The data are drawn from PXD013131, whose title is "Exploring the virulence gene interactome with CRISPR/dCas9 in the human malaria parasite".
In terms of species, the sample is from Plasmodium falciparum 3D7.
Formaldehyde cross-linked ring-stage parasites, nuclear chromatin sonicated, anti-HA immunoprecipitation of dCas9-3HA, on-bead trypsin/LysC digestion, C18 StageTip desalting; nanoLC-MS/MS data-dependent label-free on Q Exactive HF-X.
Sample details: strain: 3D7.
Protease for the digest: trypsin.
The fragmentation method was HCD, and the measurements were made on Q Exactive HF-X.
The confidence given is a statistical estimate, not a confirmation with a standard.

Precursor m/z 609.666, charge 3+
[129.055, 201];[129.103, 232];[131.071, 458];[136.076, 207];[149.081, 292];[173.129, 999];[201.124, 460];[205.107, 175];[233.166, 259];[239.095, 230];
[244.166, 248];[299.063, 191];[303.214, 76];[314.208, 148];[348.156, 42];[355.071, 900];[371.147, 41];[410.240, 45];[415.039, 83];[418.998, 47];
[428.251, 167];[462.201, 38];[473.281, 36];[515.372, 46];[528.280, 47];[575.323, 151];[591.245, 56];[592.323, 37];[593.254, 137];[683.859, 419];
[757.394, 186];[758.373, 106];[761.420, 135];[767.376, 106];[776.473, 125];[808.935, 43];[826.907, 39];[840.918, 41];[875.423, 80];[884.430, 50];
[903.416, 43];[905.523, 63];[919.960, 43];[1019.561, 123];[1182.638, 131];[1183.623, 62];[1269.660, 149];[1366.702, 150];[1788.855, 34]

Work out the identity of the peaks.
  303.214 y2
  515.372 y4
  776.473 y6
  905.523 y7
  1019.561 y8
  1182.638 y9
  1269.660 y10
  1366.702 y11
  683.859 y11++
  757.394 y12++
  201.124 b2
  314.208 b3
  129.103 y1-H2O
  173.129 a2
  348.156 internal PSY
  462.201 internal PSYN
  591.245 internal PSYNE
  136.076 imm Y

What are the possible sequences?
SIIFPSYNEFNLVRK, 99%

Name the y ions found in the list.
y2, y4, y6, y7, y8, y9, y10, y11 and y12.